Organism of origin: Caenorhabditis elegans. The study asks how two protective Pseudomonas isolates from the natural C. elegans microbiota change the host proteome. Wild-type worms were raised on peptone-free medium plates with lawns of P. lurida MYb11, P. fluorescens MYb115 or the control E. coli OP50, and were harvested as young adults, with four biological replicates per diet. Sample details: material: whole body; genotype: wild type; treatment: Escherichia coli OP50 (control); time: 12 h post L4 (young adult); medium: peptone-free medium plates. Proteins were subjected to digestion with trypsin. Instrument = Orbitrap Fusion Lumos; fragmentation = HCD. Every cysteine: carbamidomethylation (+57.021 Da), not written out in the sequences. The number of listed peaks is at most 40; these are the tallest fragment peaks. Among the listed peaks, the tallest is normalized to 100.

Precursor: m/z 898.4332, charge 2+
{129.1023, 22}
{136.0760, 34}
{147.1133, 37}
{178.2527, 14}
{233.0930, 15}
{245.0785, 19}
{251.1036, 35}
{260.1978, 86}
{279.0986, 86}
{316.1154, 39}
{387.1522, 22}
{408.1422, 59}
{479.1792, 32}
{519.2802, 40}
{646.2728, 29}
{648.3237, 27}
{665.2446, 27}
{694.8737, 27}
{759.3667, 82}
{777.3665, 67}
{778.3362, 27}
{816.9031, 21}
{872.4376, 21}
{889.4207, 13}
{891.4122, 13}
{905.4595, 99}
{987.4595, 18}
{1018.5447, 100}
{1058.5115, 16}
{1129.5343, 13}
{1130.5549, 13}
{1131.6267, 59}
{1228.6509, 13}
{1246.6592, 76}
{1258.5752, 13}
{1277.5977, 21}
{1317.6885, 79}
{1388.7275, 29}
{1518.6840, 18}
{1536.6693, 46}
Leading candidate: YDEAADLLKEEGSDIK [0.99]
PTMs: none
Chemical formula: C77H122N18O31
Calculated mass: 1794.8523 Da
Backbone bonds with an ion: 13 of 15
Protein: Protein disulfide-isomerase 1 (pdi-1, Q17967)
Organism: Caenorhabditis elegans
Neutral mass: 1794.852 Da
Order taken from the database: G12-D14
Annotated peaks: y(1)+ 147.1133; y(2)+ 260.1978; y(5)+ 519.2802; y(6)+ 648.3237; y(7)+ 777.3665; y(8)+ 905.4595; y(9)+ 1018.5447; y(10)+ 1131.6267; y(11)+ 1246.6592; y(12)+ 1317.6885; y(13)+ 1388.7275; y(13)++ 694.8737; y(15)++ 816.9031; b(2)+ 279.0986; b(3)+ 408.1422; b(4)+ 479.1792; b(6)+ 665.2446; b(7)+ 778.3362; b(8)+ 891.4122; b(11)+ 1277.5977; b(14)+ 1536.6693; y(1)-H2O+ 129.1023; y(11)-H2O+ 1228.6509; a(2)+ 251.1036; internal DE 245.0785; internal DEA 316.1154; internal DEAA 387.1522; imm(Y) 136.0760